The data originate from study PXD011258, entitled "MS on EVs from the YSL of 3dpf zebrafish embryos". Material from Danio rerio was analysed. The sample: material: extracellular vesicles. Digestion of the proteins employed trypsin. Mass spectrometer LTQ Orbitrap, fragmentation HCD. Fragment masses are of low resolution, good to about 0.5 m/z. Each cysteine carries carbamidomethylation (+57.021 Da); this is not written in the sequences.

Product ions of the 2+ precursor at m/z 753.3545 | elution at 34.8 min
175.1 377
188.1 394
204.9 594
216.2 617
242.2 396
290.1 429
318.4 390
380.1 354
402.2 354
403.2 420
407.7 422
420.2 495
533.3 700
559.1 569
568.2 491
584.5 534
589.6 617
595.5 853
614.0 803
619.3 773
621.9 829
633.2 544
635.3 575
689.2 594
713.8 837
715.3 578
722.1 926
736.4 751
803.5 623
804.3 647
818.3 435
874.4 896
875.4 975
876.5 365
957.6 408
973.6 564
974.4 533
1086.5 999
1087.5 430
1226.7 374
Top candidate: NTGM(ox)IVANDANVDR (prob. 0.99)
Modified residues: oxidation on M4; Formula: C59H100N20O24S; Error: +0.3 ppm; Intensity explained: 34%; From protein: 28S rRNA (Cytosine(4447)-C(5))-methyltransferase (nop2, A0A8M1P6F7); Location: 406-419; Observed mass: 1504.694 Da
Assignments:
- 175.1: y1
- 188.1: a2
- 216.2: b2
- 290.1: y2
- 402.2: b4-H2O or y7++
- 403.2: b4-NH3
- 420.2: b4
- 533.3: b5
- 689.2: y6
- 803.5: y7
- 874.4: y8
- 973.6: y9
- 1086.5: y10
- 1087.5: y10 M+1